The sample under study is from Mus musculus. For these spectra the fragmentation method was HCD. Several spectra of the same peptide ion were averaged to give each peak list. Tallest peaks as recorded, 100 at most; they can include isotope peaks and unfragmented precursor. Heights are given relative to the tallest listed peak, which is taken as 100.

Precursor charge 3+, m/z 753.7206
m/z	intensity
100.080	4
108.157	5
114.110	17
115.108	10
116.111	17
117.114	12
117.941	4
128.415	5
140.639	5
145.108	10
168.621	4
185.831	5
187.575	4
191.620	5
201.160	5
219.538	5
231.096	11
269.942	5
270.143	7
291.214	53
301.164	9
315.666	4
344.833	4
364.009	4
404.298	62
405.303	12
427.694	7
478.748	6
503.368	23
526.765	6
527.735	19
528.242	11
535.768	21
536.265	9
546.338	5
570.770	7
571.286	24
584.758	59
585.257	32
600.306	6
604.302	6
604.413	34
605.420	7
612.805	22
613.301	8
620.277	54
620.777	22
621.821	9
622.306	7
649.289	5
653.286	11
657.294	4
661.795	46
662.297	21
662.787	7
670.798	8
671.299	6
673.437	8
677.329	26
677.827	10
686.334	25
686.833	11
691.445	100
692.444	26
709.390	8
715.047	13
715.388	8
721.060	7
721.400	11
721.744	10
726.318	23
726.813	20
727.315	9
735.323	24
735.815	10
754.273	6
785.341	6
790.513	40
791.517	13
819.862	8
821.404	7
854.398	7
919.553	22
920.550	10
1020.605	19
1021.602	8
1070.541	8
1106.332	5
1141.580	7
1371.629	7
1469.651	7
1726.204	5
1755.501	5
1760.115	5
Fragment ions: 291.214 y1, 404.298 y2, 503.368 y3, 604.413 y4, 691.445 y5, 790.513 y6, 919.553 y7, 1020.605 y8, 854.398 b6, 427.694 b6 2+, 527.735 b8 2+, 584.758 b9 2+, 620.277 b10 2+, 670.798 b11 2+, 1469.651 b12, 735.323 b12 2+, 673.437 y5-H2O, 301.164 b2-H3PO4, 478.748 b8-H3PO4 2+, 1070.541 b9-H3PO4, 535.768 b9-H3PO4 2+, 1141.580 b10-H3PO4, 571.286 b10-H3PO4 2+, 621.821 b11-H3PO4 2+, 661.795 b11-H2O 2+, 686.334 b12-H3PO4 2+, 726.318 b12-H2O 2+, 819.862 b14-NH3 2+, 721.060 precursor-H3PO4 3+, 231.096 int TE, 145.108 whole tag, 114.110 tag reporter, 115.108 tag reporter, 116.111 tag reporter, 117.114 tag reporter, 405.303 y2 iso1, 528.242 b8 2+ iso1, 536.265 b9-H3PO4 2+ iso1, 585.257 b9 2+ iso1, 605.420 y4 iso1, 620.777 b10 2+ iso1, 662.297 b11-H2O 2+ iso1, 662.787 b11-H2O 2+ iso2, 671.299 b11 2+ iso1, 686.833 b12-H3PO4 2+ iso1, 692.444 y5 iso1, 721.400 precursor-H3PO4 3+ iso1, 721.744 precursor-H3PO4 3+ iso2, 726.813 b12-H2O 2+ iso1, 727.315 b12-H2O 2+ iso2, 735.815 b12 2+ iso1, 791.517 y6 iso1, 920.550 y7 iso1, 1021.602 y8 iso1
Top hit: [+144.1021]-S[+79.9663]SLRGEAENATEVSTVLK[+144.1021] [0.60]; [+144.1021]-SS[+79.9663]LRGEAENATEVSTVLK[+144.1021] [0.40]
Too few site-determining ions to place the modification firmly.
Source protein: Serine/threonine-protein kinase N1 (Pkn1, P70268)